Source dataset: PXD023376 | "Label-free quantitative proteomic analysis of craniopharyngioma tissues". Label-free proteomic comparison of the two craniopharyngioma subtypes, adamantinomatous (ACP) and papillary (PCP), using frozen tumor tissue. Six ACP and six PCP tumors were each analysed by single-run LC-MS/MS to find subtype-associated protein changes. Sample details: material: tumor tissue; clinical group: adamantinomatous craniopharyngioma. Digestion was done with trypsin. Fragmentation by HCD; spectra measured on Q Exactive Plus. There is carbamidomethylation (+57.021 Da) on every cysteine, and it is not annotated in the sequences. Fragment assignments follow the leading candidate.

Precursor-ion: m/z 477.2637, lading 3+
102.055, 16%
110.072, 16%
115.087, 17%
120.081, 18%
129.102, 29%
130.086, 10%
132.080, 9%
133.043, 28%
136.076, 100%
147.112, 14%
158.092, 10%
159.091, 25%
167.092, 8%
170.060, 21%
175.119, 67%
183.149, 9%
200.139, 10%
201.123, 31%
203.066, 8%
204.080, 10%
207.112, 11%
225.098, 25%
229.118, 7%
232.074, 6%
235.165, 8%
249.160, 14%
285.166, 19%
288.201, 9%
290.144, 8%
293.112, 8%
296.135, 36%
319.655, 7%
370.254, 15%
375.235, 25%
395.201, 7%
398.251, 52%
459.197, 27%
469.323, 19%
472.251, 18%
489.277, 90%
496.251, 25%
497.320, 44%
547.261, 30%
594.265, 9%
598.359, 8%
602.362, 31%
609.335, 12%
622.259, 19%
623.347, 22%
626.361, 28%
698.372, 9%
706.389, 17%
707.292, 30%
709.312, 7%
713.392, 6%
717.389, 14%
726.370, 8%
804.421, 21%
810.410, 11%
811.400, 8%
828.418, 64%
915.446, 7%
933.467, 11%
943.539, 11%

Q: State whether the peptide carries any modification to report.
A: No reportable modification.

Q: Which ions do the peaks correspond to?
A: y1+ +R at 175.119, y2+ +L at 288.201, y3+ +S at 375.235, y4+ +N at 489.277, y5+ +I at 602.362, y6+ +D at 717.389, y7+ +S at 804.421, y8+ +E at 933.467, b2+ +RQ at 285.166, b3+ +L at 398.251, b4+ +V at 497.320, b4++ at 249.160, b5+ +E at 626.361, b6+ +S at 713.392, b7+ +D at 828.418, y1-NH3+ at 158.092, y4-NH3+ at 472.251, y8-H2O+ at 915.446, b5-NH3+ at 609.335, b7-H2O+ at 810.410, b7-NH3+ at 811.400, a3+ at 370.254, a4+ at 469.323, internal-SL at 201.123, internal-SD at 203.066, internal-VE at 229.118, Imm-E at 102.055

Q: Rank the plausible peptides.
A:
  RQLVESDINSLR 99%

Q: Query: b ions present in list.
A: b2, b3, b4, b5, b6 and b7.

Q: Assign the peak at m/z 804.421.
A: At m/z 804.421: y7+, corresponding to the last 7 residues (SDINSLR), charge 1+.